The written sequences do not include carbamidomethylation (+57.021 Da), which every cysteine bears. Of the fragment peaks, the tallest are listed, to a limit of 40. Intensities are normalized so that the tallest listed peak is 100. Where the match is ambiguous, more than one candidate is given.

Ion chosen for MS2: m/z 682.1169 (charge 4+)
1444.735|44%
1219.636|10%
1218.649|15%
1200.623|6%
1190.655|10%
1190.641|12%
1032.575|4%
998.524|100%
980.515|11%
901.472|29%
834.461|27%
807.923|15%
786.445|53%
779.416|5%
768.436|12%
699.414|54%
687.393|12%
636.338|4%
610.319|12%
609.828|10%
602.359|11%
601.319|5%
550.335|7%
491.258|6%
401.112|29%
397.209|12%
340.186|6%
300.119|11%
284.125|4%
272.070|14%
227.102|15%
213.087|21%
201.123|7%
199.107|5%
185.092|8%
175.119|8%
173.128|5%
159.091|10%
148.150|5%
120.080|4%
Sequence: SLVHLHFPTWPELGLPDSPSNLLR, probability 0.99
Precursor mass error: -0.1 ppm
Backbone bonds with an ion: 15 of 23
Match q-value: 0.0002
Observed mass: 2724.438 Da
What each peak is:
120.08	immonium F
159.09	immonium W
173.13	a2
175.12	y1
185.09	int. SP
199.11	int. PT
201.12	b2
213.09	int. PD
227.10	int. PE
300.12	int. PDS
340.19	int. PEL
397.21	int. PELG
491.26	y9-NH3²⁺
550.34	b5
602.36	y5
609.83	b10²⁺
687.39	b6
699.41	y6
768.44	y7-H2O
779.42	b13²⁺
786.45	y7
807.92	b14²⁺
834.46	b7
901.47	y8
980.52	y9-H2O
998.52	y9
1190.64	a10
1200.62	b10-H2O
1218.65	b10
1219.64	b22²⁺
1444.74	b12

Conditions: Cleavage enzyme: trypsin. Note that the instrument was Orbitrap Fusion Lumos.